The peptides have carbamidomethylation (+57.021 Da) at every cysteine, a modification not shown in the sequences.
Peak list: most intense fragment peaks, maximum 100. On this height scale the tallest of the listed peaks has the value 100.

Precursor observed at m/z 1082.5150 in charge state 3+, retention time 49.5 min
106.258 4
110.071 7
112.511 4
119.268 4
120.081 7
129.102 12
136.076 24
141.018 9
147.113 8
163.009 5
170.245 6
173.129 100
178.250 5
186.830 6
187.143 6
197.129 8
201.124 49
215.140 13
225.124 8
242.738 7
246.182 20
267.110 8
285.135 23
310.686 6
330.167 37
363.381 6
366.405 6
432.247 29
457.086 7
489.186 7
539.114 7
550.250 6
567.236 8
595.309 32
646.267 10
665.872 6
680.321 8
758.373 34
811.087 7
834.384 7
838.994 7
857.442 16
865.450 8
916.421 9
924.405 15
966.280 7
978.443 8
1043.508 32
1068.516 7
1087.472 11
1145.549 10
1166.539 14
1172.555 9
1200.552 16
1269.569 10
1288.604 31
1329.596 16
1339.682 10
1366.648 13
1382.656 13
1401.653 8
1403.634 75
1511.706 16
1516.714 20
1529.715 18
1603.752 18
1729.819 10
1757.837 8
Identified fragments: {"147.113": "y1 +K", "246.182": "y2 +V", "432.247": "y4 +GE", "595.309": "y5 +Y", "758.373": "y6 +Y", "857.442": "y7 +V", "1043.508": "y9 +GE", "1288.604": "y12 +GST", "1403.634": "y13 +N[Deamidated]", "1516.714": "y14 +L", "1603.752": "y15 +S", "201.124": "b2 +TV", "330.167": "b3 +E", "1366.648": "b13", "1529.715": "b14 +Y", "1729.819": "b16 +LS", "129.102": "y1-H2O", "1511.706": "b14-H2O", "173.129": "a2", "267.110": "int. HE", "110.071": "imm(H)", "136.076": "imm(Y)"}
Leading candidate: TVEIDGTVLHEGDYLSLN[Deamidated]GSTGEVYYGEVK
Chance of being right: 0.99
Competing matches: -
Monoisotopic mass: 3244.5299 Da
Intensity explained: 61%
Bond coverage: 15 of 29
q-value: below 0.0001
Residues the ladder does not order: T1-V2, I4-D13, G19-T21, G22-E23, G27-E28

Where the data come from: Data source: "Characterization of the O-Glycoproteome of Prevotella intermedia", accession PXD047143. The sample material stems from Prevotella intermedia ATCC 25611 = DSM 20706. Recorded for this sample: strain: ATCC 25611. The peptides come from proteins digested with trypsin. Instrument of acquisition: Orbitrap Fusion Lumos.